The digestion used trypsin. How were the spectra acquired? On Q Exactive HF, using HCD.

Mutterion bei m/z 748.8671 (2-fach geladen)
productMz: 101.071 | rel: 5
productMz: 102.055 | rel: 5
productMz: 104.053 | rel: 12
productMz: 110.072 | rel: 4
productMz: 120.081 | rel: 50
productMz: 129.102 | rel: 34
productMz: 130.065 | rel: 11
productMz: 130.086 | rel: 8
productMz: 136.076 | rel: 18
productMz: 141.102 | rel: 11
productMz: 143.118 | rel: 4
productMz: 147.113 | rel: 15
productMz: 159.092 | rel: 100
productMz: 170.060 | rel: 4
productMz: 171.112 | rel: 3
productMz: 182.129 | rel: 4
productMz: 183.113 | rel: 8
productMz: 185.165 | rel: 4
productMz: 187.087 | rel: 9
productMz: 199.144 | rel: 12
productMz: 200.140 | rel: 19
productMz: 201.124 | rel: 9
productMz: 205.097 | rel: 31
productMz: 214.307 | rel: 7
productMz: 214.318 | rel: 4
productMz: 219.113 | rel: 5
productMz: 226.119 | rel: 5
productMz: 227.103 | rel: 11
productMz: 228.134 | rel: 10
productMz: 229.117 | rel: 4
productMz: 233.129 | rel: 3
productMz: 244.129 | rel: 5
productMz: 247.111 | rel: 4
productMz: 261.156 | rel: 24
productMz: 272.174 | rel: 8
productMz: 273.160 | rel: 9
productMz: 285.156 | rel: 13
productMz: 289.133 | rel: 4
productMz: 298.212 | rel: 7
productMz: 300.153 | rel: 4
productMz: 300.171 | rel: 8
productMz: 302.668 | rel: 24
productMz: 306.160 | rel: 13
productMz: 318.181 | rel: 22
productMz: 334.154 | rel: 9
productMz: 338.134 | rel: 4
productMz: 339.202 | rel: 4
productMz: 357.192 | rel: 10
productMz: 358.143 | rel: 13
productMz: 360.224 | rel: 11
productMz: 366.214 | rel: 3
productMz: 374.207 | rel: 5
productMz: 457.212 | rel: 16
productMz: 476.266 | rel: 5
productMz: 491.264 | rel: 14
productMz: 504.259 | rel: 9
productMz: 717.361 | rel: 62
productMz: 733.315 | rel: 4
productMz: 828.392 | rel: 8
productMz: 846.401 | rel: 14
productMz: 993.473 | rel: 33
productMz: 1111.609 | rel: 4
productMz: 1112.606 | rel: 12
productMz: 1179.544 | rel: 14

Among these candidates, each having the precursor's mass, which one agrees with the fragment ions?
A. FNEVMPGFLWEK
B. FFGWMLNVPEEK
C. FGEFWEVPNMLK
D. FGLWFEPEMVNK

Option D. b and y ions matched in the spectrum: 2 for A, 1 for B, 2 for C and 11 for D.

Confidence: 0.99
Explained peaks: 102.055 is Imm-E | 104.053 is Imm-M | 120.081 is Imm-F | 129.102 is y1-H2O | 130.086 is y1-NH3 | 143.118 is internal-GL-CO | 147.113 is y1 | 159.092 is Imm-W | 171.112 is internal-GL | 187.087 is b2-H2O | 205.097 is b2 | 227.103 is internal-EP | 244.129 is y2-NH3 | 261.156 is y2 | 300.171 is b3-H2O | 306.160 is internal-WF-CO | 318.181 is b3 | 334.154 is internal-WF | 357.192 is internal-GLW | 358.143 is internal-PEM | 360.224 is y3 | 457.212 is internal-PEMV | 476.266 is a4 | 491.264 is y4 | 504.259 is b4 | 717.361 is y6 | 828.392 is y7-H2O | 846.401 is y7 | 993.473 is y8 | 1179.544 is y9